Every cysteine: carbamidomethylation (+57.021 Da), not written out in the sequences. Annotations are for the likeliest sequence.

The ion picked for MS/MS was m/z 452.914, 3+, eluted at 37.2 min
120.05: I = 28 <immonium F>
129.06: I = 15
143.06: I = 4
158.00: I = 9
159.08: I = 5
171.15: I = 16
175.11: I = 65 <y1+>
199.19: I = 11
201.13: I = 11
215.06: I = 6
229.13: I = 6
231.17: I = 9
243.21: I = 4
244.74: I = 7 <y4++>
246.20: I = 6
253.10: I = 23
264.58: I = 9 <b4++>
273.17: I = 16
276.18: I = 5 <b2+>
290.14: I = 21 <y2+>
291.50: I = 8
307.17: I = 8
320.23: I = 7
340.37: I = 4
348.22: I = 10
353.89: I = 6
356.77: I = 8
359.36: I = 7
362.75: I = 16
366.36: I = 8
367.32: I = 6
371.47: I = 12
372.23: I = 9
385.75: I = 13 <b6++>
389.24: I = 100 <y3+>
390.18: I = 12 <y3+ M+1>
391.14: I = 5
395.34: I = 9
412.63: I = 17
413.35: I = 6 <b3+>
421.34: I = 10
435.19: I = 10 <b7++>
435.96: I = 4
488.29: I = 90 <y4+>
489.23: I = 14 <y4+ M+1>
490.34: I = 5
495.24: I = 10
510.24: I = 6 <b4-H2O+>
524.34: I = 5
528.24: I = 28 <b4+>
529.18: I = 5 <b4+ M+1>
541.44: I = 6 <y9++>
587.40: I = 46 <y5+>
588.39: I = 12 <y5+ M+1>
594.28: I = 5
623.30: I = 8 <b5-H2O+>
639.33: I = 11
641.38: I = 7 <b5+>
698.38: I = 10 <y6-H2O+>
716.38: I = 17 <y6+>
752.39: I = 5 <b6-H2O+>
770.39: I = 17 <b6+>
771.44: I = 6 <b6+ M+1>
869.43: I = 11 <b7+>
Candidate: FKHDIEVVVDR (99%)
PTMs: none | Molecular formula: C61H97N17O18 | Calculated mass: 1355.7197 Da | Matched intensity: 63% | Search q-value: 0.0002 | From protein: UvrABC system protein A (uvrA, A0A7Y7QTG7)

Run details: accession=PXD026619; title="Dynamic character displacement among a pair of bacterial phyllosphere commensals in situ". Species listed for the study: Rhizobium sp. Leaf68 and Sphingomonas sp. Leaf257. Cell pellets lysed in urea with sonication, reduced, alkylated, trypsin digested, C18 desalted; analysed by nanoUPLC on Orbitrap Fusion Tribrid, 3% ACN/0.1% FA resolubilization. The peptides come from proteins digested with trypsin. Instrument: Orbitrap Fusion (fragmentation by HCD). Expect fragment mass errors of up to 0.5 m/z.